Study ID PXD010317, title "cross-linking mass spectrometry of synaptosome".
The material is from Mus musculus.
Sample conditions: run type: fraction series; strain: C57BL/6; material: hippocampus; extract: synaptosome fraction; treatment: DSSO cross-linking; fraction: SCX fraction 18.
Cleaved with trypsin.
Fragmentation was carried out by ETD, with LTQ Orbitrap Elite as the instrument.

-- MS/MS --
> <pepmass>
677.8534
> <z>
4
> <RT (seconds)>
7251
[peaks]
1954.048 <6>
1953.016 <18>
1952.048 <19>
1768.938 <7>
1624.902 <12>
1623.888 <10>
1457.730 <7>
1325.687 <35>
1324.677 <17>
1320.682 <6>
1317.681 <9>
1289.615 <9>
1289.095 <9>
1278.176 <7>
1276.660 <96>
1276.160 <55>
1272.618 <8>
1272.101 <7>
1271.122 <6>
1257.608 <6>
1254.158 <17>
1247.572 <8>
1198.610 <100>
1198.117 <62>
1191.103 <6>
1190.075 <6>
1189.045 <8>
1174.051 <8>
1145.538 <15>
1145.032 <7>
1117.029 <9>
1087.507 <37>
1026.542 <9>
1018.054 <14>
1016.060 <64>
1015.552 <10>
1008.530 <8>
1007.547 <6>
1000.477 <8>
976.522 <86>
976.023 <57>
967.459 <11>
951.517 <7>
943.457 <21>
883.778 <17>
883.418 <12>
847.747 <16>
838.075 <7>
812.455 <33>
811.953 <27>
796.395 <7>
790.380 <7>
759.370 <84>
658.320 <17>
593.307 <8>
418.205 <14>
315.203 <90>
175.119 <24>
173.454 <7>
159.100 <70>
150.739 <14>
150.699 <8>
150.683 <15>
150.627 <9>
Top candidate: SPLDPMTSPGSGLILQANFVHSQRR - 90%
Modified residues: none | Chemical formula: C117H190N36O36S | Cleavages seen: 9 of 24 | Observed mass: 2707.384 Da | Order taken from the database: S1-L3, D4-M6, S8-P9, G12-L13, I14-Q23
What each peak is:
159.100	z1
175.119	y1
315.203	c3
658.320	c6
759.370	c7
811.953	z14++
812.455	z14++ M+1
943.457	c9
976.023	z18++
976.522	z18++ M+1
1000.477	c10
1026.542	z19++
1087.507	c11
1198.117	c23++
1198.610	c23++ M+1
1257.608	c13
1276.160	c24++
1276.660	c24++ M+1
1952.048	z18+H